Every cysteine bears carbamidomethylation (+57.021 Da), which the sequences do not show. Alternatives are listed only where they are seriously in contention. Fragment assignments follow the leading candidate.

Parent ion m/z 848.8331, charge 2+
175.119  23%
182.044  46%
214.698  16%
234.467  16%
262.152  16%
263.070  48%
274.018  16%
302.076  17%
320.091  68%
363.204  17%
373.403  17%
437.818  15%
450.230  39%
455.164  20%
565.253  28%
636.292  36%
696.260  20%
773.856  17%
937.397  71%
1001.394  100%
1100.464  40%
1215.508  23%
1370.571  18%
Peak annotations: 175.12: y1 +R | 262.15: y2 +S | 363.20: y3 +T | 450.23: y4 +S | 565.25: y5 +D | 636.29: y6 +A | 1001.39: y9 +SM(ox)M | 1100.46: y10 +V | 263.07: b2 +DM(ox) | 320.09: b3 +G | 696.26: b6 +YNV | 937.40: y9-CH4SO | 302.08: b3-H2O
Match: DM(ox)GYNVSM(ox)MADSTSR
Est. probability: 0.55
Alternatives: DM(ox)GYNVSMM(ox)ADSTSR 0.45
The site of the modification is ambiguous.
Protein: V-type proton ATPase catalytic subunit A (LOC100842214, I1GVU2)
Position in protein: 340-354
Organism: Brachypodium distachyon
Neutral mass: 1695.652 Da

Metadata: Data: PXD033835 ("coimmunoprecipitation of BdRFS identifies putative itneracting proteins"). Organism(s): Brachypodium distachyon. Sample conditions: material: leaf; health: healthy; extract: co-immunoprecipitation eluate, in-gel trypsin digest. Protease for the digest: trypsin. Source instrument: Q Exactive HF. The software merged each recognised isotope cluster into one peak at charge 1.